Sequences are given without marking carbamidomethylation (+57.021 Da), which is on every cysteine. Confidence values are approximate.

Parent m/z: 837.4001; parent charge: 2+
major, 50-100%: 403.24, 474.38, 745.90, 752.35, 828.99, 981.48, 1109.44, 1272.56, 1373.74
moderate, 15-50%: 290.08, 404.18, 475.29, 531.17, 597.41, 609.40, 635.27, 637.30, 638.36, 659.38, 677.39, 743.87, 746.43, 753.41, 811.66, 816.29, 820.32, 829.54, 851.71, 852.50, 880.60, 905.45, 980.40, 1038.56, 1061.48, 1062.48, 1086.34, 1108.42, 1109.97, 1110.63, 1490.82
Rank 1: TSITYQEVDYAIDR
Match confidence: almost certain
PTMs: none
Molecular formula: C73H112N18O27
Monoisotopic mass: 1672.7944 Da
Mass error: -5.2 ppm
Bonds covered: 7 of 13
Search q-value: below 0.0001
Organism: Prymnesium parvum
Precursor neutral mass: 1672.786 Da
Order not shown by the fragments: T1-Y5, A11-I12, D13-R14
Explained peaks: y2 at 290.08; y3 or b4 at 403.24; y4 at 474.38; y5 at 637.30; b6-NH3 at 677.39; y6 at 752.35; y7 at 851.71; b8-NH3 at 905.45; y8 at 980.40; y9 at 1108.42

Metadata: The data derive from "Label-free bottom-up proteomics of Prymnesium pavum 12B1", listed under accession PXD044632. Organism: Prymnesium parvum. Sample details: strain: 12B1; material: lyophilized cell pellet; extract: tryptic peptides (urea/SDS lysate). Enzymatic digestion was performed using trypsin. The instrument was Orbitrap Fusion, and the fragmentation method was CID. Expect fragment mass errors of up to 0.5 m/z.